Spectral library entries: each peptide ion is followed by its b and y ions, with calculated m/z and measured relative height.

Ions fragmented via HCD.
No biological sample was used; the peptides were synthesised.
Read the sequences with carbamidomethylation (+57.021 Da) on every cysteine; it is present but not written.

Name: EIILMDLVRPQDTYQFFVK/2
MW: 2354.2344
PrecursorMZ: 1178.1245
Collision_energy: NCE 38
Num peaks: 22
147.113 410 y1
243.134 999 b2
246.181 358 y2
356.218 709 b3
393.250 277 y3
469.302 206 b4
540.318 204 y4
600.343 47 b5
668.377 45 y5
715.370 148 b6
820.943 21 y13²⁺
828.454 48 b7
831.440 17 y6
927.522 18 b8
932.488 46 y7
1083.623 309 b9
1272.626 61 y10
1308.734 45 b11
1423.761 223 b12
1428.727 47 y11
1687.872 51 b14
1815.931 17 b15

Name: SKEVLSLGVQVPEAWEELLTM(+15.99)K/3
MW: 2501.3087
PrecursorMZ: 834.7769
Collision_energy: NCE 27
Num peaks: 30
147.113 65 y1
216.134 40 b2
294.148 61 y2
395.196 233 y3
407.737 37 b8²⁺
444.245 75 b4
457.271 55 b9²⁺
508.280 123 y4
521.301 130 b10²⁺
533.268 44 y8²⁺
557.329 233 b5
570.835 114 b11²⁺
621.364 70 y5
644.361 52 b6
681.834 999 y11²⁺
731.368 130 y12²⁺
750.407 116 y6
757.445 128 b7
812.441 35 b15²⁺
814.467 177 b8
879.449 224 y7
913.535 181 b9
941.483 52 b17²⁺
1041.594 364 b10
1065.529 195 y8
1136.566 175 y9
1140.662 489 b11
1362.661 876 y11
1437.795 55 b14
1461.729 63 y12

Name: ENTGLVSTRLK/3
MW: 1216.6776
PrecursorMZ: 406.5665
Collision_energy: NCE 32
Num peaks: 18
147.113 137 y1
244.093 27 b2
259.176 21 y4²⁺
260.197 20 y2
302.692 215 y5²⁺
345.140 10 b3
352.227 238 y6²⁺
402.162 8 b4
408.769 64 y7²⁺
416.298 37 y3
437.279 108 y8²⁺
487.803 29 y9²⁺
515.246 9 b5
517.346 175 y4
604.378 999 y5
703.446 402 y6
816.530 37 y7
873.552 45 y8

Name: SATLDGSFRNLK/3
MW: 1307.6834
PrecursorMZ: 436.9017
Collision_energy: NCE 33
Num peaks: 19
147.113 404 y1
159.076 627 b2
260.124 100 b3
260.197 77 y2
339.208 38 y5²⁺
374.240 39 y3
382.724 28 y6²⁺
411.235 782 y7²⁺
468.749 999 y8²⁺
525.291 780 y9²⁺
530.341 57 y4
575.814 941 y10²⁺
581.796 52 b11²⁺
611.333 125 y11²⁺
677.409 97 y5
764.441 82 y6
821.463 457 y7
936.490 930 y8
1049.574 64 y9

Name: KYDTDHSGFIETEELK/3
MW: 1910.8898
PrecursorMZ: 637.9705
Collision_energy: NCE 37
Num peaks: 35
147.113 999 y1
260.197 954 y2
292.166 86 b2
380.667 311 b6²⁺
389.239 329 y3
407.193 120 b3
424.183 157 b7²⁺
452.693 299 b8²⁺
508.240 47 b4
518.282 220 y4
526.228 339 b9²⁺
582.770 124 b10²⁺
619.330 574 y5
623.267 570 b5
645.322 99 y11²⁺
647.291 127 b11²⁺
697.815 79 b12²⁺
702.836 23 y12²⁺
748.372 584 y6
762.336 65 b13²⁺
810.873 69 y14²⁺
847.358 44 b7
861.456 332 y7
883.399 84 b15²⁺
892.405 134 y15²⁺
904.380 62 b8
1008.525 109 y8
1051.448 220 b9
1065.546 298 y9
1152.578 272 y10
1164.532 67 b10
1289.637 25 y11
1293.575 38 b11
1394.622 15 b12
1523.665 20 b13

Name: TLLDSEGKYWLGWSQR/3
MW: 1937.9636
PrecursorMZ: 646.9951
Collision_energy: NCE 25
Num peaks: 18
215.139 297 b2
328.223 49 b3
373.701 10 y6²⁺
390.210 43 y3
443.250 16 b4
597.295 37 b10²⁺
633.310 332 y5
640.830 57 y10²⁺
705.352 40 y11²⁺
746.394 81 y6
748.868 192 y12²⁺
806.381 418 y13²⁺
844.441 18 b8
862.923 999 y14²⁺
919.465 17 y15²⁺
932.474 15 y7
1007.504 58 b9
1193.584 47 b10

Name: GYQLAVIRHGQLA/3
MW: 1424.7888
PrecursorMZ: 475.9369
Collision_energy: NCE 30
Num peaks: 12
203.139 278 y2
221.092 399 b2
349.151 187 b3
447.269 248 y8²⁺
482.788 521 y9²⁺
525.278 136 y5
539.330 999 y10²⁺
603.359 515 y11²⁺
681.379 374 y6
794.463 511 y7
893.532 283 y8
964.569 507 y9

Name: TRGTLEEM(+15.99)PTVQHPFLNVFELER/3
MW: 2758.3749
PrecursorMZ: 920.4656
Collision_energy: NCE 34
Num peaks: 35
158.092 13 b3²⁺
175.119 177 y1
258.156 36 b2
304.162 13 y2
394.201 32 b7²⁺
416.225 15 b4
417.246 104 y3
467.719 58 b8²⁺
529.309 46 b5
546.288 37 y4
566.769 38 b10²⁺
616.303 15 b11²⁺
632.340 73 y10²⁺
658.352 103 b6
693.357 128 y5
700.870 42 y11²⁺
748.862 29 b13²⁺
787.394 214 b7
792.425 71 y6
797.388 13 b14²⁺
906.468 185 y7
927.464 14 b16²⁺
934.430 187 b8
984.486 19 b17²⁺
1019.552 153 y8
1051.522 31 y17²⁺
1132.530 24 b10
1166.620 173 y9
1231.599 57 b11
1263.673 999 y10
1359.657 108 b12
1400.732 129 y11
1496.716 20 b13
1528.791 51 y12
1627.859 12 y13

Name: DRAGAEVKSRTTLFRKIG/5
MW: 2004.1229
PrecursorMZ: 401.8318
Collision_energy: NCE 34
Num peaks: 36
136.571 7 b2²⁺
159.113 8 y3²⁺
189.123 60 y2
200.601 24 b4²⁺
236.119 9 b5²⁺
237.163 6 y4²⁺
272.135 293 b2
300.640 7 b6²⁺
310.698 31 y5²⁺
317.218 47 y3
343.172 165 b3
357.528 11 b10³⁺
367.240 35 y6²⁺
393.572 248 y10³⁺
400.194 999 b4
417.763 22 y7²⁺
436.270 389 y11³⁺
468.287 14 y8²⁺
469.293 280 y12³⁺
471.231 700 b5
473.319 45 y4
512.307 31 y13³⁺
535.986 45 y14³⁺
546.338 52 y9²⁺
554.993 32 y15³⁺
589.854 705 y10²⁺
600.274 380 b6
606.343 24 b16³⁺
620.388 170 y5
653.901 567 y11²⁺
699.342 12 b7
703.436 93 y12²⁺
733.472 57 y6
767.957 28 y13²⁺
834.520 24 y7
935.567 20 y8

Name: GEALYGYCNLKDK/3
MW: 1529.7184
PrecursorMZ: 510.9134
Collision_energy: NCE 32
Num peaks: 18
147.113 267 y1
187.071 928 b2
258.108 571 b3
262.140 184 y2
371.193 33 b4
389.200 90 y6²⁺
390.235 133 y3
470.731 168 y7²⁺
499.242 550 y8²⁺
503.319 41 y4
580.774 999 y9²⁺
617.362 183 y5
637.316 128 y10²⁺
672.834 177 y11²⁺
777.392 437 y6
940.456 188 y7
997.477 639 y8
1160.541 222 y9

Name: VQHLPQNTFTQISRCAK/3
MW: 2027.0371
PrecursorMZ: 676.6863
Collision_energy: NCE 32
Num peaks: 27
147.113 49 y1
218.150 15 y2
228.134 93 b2
365.193 410 b3
367.703 11 y6²⁺
378.181 10 y3
459.743 18 b8²⁺
478.277 142 b4
482.256 58 y8²⁺
534.282 13 y4
555.790 16 y9²⁺
606.314 35 y10²⁺
621.314 131 y5
663.335 39 y11²⁺
727.364 60 y12²⁺
734.398 96 y6
775.891 999 y13²⁺
832.433 212 y14²⁺
862.456 84 y7
900.962 242 y15²⁺
918.479 11 b8
963.504 186 y8
1110.572 83 y9
1211.620 51 y10
1325.663 37 y11
1453.722 11 y12
1550.774 43 y13

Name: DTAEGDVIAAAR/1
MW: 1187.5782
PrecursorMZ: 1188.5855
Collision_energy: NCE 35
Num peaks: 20
175.119 434 y1
217.082 17 b2
246.156 55 y2
288.119 24 b3
317.193 81 y3
388.230 93 y4
417.162 72 b4
474.183 48 b5
501.314 69 y5
589.210 244 b6
600.383 999 y6
688.278 216 b7
715.410 31 y7
772.431 307 y8
801.362 75 b8
872.400 50 b9
901.474 22 y9
943.437 22 b10
972.511 41 y10
1073.559 591 y11

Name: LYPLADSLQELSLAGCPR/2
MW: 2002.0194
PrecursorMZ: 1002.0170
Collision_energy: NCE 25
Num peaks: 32
175.119 7 y1
272.172 91 y2
277.155 54 b2
374.207 32 b3
432.202 29 y3
487.292 17 b4
489.224 171 y4
558.329 34 b5
560.261 131 y5
673.345 72 y6
673.356 72 b6
758.875 12 y14²⁺
760.377 170 y7
760.388 170 b7
863.943 999 y16²⁺
873.461 111 y8
873.472 111 b8
945.475 56 y17²⁺
1001.530 15 b9
1002.504 202 y9
1130.562 179 y10
1130.573 179 b10
1243.646 79 y11
1243.657 79 b11
1330.678 94 y12
1330.689 94 b12
1443.773 11 b13
1445.705 115 y13
1514.810 7 b14
1516.742 91 y14
1629.827 25 y15
1726.879 58 y16

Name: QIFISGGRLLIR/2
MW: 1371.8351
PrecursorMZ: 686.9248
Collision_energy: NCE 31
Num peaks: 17
175.119 999 y1
242.150 735 b2
288.203 49 y2
389.218 284 b3
392.761 33 y7²⁺
401.287 26 y3
502.302 50 b4
514.371 90 y4
566.353 220 y10²⁺
622.896 45 y11²⁺
784.515 51 y7
859.478 46 b8
871.547 219 y8
984.631 92 y9
1085.647 90 b10
1131.700 250 y10
1198.731 467 b11